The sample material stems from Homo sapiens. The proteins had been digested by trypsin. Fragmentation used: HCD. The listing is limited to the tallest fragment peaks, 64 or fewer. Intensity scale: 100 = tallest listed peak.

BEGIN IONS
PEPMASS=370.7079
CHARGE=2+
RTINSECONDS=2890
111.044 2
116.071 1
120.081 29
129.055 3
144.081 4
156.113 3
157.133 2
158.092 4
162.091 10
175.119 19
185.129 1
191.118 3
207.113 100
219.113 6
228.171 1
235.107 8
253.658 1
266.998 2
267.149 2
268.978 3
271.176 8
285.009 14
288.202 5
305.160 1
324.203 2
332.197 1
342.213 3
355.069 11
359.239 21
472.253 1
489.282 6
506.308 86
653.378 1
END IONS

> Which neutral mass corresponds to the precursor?
The calculation (m/z − 1.00728) × 2 returns 739.401 Da.

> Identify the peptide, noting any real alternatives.
SFFALR
Assignment confidence: near certain

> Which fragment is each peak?
120.081 is imm. F, 157.133 is int AL-28, 158.092 is y1-17, 175.119 is y1, 185.129 is int AL, 191.118 is int FA-28, 207.113 is a2, 219.113 is int FA, 235.107 is b2, 253.658 is y4^2, 271.176 is y2-17, 288.202 is y2, 332.197 is int FAL, 342.213 is y3-17, 359.239 is y3, 489.282 is y4-17, 506.308 is y4, 653.378 is y5